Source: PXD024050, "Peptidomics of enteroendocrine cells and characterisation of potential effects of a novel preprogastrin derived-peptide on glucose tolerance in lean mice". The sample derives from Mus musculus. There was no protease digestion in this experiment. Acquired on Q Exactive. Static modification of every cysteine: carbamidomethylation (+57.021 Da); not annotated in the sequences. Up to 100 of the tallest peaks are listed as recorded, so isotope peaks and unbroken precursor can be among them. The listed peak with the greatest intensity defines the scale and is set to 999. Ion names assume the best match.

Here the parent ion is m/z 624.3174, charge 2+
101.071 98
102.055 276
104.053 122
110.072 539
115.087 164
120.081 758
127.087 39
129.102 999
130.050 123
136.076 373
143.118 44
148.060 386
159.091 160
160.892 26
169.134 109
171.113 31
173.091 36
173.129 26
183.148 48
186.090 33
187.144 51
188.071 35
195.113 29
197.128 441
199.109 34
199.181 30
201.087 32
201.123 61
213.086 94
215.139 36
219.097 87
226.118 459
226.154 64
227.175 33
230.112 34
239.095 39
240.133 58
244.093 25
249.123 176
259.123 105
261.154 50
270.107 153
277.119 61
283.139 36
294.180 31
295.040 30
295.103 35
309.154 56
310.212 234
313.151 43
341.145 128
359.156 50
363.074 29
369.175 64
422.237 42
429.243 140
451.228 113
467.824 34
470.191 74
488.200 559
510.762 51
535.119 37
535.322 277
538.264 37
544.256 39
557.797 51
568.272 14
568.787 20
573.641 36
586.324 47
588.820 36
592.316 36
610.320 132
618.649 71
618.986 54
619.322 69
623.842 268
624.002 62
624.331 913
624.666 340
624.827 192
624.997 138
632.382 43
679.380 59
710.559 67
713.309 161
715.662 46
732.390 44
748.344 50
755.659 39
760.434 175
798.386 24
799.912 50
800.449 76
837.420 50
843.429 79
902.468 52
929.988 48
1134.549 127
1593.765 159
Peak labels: 148.060: y1 +E, 219.097: y2 +A, 488.200: y5 +PDG, 713.309: y7 +PQ, 197.128: b2 +PV, 310.212: b3 +I, 535.322: b5 +PQ, 632.382: b6 +P, 760.434: b7 +Q, 130.050: y1-H2O, 201.087: y2-H2O, 470.191: y5-H2O, 169.134: a2, 244.093: int DGA, 270.107: int PDG, 341.145: int QPD, 451.228: int PQPQ, 101.071: immonium Q, 102.055: immonium E
ID: PVIPQPQPDGAE
Match probability: 99%
Formula: C55H86N14O19 | Error: +0.7 ppm | Intensity explained: 28% | Backbone bonds with an ion: 7 of 11 | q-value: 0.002 | Residues whose order the peaks leave open: P1-V2, P4-Q5, P8-G10